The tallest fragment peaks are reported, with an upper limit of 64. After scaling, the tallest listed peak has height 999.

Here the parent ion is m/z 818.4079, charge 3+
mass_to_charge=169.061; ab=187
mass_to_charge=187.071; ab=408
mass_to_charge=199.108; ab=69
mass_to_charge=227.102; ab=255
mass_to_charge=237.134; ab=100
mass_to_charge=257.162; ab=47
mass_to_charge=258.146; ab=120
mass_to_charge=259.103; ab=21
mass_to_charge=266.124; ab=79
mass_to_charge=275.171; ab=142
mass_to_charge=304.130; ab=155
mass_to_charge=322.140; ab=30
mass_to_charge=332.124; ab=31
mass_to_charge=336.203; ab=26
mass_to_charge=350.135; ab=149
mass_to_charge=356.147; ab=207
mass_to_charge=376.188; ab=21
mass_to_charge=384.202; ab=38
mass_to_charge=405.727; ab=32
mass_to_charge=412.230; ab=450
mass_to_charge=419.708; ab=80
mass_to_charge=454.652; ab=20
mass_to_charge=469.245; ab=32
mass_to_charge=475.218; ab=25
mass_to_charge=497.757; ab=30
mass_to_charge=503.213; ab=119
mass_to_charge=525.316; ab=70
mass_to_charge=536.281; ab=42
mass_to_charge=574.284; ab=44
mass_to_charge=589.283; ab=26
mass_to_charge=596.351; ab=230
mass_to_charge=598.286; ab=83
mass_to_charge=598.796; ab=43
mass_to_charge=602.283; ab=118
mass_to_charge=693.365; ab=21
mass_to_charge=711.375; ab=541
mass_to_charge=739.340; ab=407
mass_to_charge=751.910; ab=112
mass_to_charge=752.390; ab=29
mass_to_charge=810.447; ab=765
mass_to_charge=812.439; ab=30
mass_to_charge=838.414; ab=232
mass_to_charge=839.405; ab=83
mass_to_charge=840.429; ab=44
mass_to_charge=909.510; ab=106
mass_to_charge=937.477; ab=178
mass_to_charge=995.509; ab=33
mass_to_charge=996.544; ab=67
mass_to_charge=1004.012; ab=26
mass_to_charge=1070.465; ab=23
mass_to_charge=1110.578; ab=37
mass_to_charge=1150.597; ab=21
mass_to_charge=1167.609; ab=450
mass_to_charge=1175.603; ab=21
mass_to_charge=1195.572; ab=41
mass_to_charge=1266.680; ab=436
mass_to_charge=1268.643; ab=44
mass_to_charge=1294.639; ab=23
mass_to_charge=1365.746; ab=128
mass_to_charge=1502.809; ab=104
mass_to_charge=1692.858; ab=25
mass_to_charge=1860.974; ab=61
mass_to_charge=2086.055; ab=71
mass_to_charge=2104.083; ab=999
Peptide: EGYPEEFVHVVGNSVVDAIHQK - 0.99
Chemical formula: C110H165N29O35
Error: -0.2 ppm
Bond coverage: 16 of 21
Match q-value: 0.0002
Organism: Nitrososphaera viennensis
Order not fixed by the main ion series: E1-G2, E5-V8, Q21-K22
Interpreted peaks:
mz,ion
275.171,y2
412.230,y3
525.316,y4
596.351,y5
711.375,y6
810.447,y7
405.727,y7++
909.510,y8
996.544,y9
1110.578,y10
1167.609,y11
1266.680,y12
1365.746,y13
1502.809,y14
751.910,y14++
1004.012,y18++
2104.083,y19
187.071,b2
350.135,b3
257.162,y2-H2O
258.146,y2-NH3
693.365,y6-H2O
1150.597,y11-NH3
1860.974,y17-NH3
995.509,y18-NH3++
2086.055,y19-H2O
169.061,b2-H2O
332.124,b3-H2O
1070.465,b9-H2O
322.140,a3
199.108,internal-PE-CO
227.102,internal-PE
237.134,internal-VH
259.103,internal-GNS
266.124,internal-HQ
336.203,internal-VHV
356.147,internal-PEE
376.188,internal-EFV
384.202,internal-FVH
503.213,internal-PEEF
602.283,internal-PEEFV
739.340,internal-PEEFVH

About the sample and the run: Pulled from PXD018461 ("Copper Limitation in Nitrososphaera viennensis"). The sample comes from Nitrososphaera viennensis EN76. The sample: strain: EN76; material: cells; treatment: copper limitation (TETA chelator); time: 13 days; extract: TRIzol protein extract. Peptides were produced with trypsin as the protease. Run on Q Exactive Plus. Charge deconvolution was applied to those fragments whose charge was readable.